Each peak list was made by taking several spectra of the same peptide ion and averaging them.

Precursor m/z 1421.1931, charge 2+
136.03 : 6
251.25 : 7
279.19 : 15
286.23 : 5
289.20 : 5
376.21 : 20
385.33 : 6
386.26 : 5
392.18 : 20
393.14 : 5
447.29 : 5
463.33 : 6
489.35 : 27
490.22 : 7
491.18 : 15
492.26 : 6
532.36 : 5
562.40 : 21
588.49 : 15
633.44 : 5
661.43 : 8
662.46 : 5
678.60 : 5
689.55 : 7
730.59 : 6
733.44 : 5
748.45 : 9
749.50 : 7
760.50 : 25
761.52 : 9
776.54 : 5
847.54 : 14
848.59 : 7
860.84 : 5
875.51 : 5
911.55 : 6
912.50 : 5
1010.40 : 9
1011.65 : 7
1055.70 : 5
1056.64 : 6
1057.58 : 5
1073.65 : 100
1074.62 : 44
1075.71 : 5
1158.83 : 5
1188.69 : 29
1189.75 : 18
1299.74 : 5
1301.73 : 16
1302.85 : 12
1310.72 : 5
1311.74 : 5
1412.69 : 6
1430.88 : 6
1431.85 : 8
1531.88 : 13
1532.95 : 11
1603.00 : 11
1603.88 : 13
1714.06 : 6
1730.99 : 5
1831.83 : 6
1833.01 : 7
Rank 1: DYLVAVDAYTQATELDPTDATVLSNR (very strong, 99%)
Modifications: none
Theoretical neutral mass: 2840.3716 Da
Fragment ions:
136.03 : 6 imm. Y
251.25 : 7 a2
279.19 : 15 b2
286.23 : 5 ?
289.20 : 5 y2
376.21 : 20 y3
385.33 : 6 ?
386.26 : 5 ?
392.18 : 20 b3
393.14 : 5 b3+i
447.29 : 5 ?
463.33 : 6 a4
489.35 : 27 y4
490.22 : 7 y4+i
491.18 : 15 b4
492.26 : 6 b4+i
532.36 : 5 ?
562.40 : 21 b5
588.49 : 15 y5
633.44 : 5 a6
661.43 : 8 b6
662.46 : 5 ?
678.60 : 5 ?
689.55 : 7 y6
730.59 : 6 ?
733.44 : 5 ?
748.45 : 9 a7
749.50 : 7 ?
760.50 : 25 y7
761.52 : 9 y7+i
776.54 : 5 b7
847.54 : 14 b8
848.59 : 7 b8+i
860.84 : 5 ?
875.51 : 5 y8
911.55 : 6 ?
912.50 : 5 ?
1010.40 : 9 b9
1011.65 : 7 ?
1055.70 : 5 y10-H2O
1056.64 : 6 y10-NH3
1057.58 : 5 y10-NH3+i
1073.65 : 100 y10
1074.62 : 44 y10+i
1075.71 : 5 ?
1158.83 : 5 ?
1188.69 : 29 y11
1189.75 : 18 y11+i
1299.74 : 5 ?
1301.73 : 16 y12
1302.85 : 12 y12+i
1310.72 : 5 b12
1311.74 : 5 ?
1412.69 : 6 ?
1430.88 : 6 y13
1431.85 : 8 ?
1531.88 : 13 y14
1532.95 : 11 y14+i
1603.00 : 11 y15
1603.88 : 13 y15+i
1714.06 : 6 ?
1730.99 : 5 y16
1831.83 : 6 ?
1833.01 : 7 ?

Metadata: The sample was obtained from Zea mays. The fragments were produced by HCD. Fragments were measured at unit resolution, so match them within 0.5 m/z.